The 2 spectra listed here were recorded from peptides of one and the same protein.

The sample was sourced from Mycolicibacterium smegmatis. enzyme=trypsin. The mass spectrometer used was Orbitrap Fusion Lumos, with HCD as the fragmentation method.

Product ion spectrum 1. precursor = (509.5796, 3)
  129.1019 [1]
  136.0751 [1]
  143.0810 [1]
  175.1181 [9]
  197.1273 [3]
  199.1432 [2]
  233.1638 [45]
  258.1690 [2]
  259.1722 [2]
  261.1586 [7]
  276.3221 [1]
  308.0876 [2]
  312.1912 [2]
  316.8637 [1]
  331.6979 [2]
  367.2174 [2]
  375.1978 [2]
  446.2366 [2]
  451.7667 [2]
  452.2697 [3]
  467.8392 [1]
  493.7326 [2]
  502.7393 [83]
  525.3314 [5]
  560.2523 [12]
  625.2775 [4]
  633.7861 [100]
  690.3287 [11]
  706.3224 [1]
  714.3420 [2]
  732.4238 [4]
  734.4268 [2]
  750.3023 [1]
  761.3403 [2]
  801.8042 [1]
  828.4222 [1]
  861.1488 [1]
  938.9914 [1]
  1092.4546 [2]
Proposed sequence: FIFDSRDEAAAER (confidence 99%)
Marked peaks: internal AA = 143.0810; y1 = 175.1181; a2 = 233.1638; b2 = 261.1586; y3 = 375.1978; y4 = 446.2366; y9-H2O++ = 493.7326; y9++ = 502.7393; y10++ = 560.2523; y11-NH3++ = 625.2775; y11++ = 633.7861; y12++ = 690.3287; y7 = 761.3403

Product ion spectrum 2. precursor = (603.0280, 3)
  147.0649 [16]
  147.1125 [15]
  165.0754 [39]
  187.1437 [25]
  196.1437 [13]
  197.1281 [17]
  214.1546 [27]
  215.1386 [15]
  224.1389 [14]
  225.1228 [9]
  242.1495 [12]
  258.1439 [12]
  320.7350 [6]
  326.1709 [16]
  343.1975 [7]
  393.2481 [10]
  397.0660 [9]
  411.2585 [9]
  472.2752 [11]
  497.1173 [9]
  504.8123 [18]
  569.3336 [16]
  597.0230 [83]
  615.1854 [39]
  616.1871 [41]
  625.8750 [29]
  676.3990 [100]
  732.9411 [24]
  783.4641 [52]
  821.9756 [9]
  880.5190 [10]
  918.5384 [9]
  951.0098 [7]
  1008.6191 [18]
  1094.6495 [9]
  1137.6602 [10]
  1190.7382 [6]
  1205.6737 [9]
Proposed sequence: QLTITIEPIRGLPVEK (confidence 99%)
Marked peaks: y1 = 147.1125; internal LT-CO = 187.1437; internal PV = 197.1281; a2 = 214.1546; internal LT = 215.1386; b2-H2O = 224.1389; b2-NH3 = 225.1228; b2 = 242.1495; y2-H2O = 258.1439; b3-NH3 = 326.1709; b3 = 343.1975; y4 = 472.2752; y9++ = 504.8123; y10++ = 569.3336; parent-H2O+++ = 597.0230; y11++ = 625.8750; y12++ = 676.3990; y13++ = 732.9411; y14++ = 783.4641; b15-H2O++ = 821.9756; y9 = 1008.6191; y10 = 1137.6602

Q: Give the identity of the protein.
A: succinate dehydrogenase (sdhB, I7G4J1).

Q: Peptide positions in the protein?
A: QLTITIEPIRGLPVEK (112-127), FIFDSRDEAAAER (205-217).

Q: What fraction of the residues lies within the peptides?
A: 29/261 residues (11%).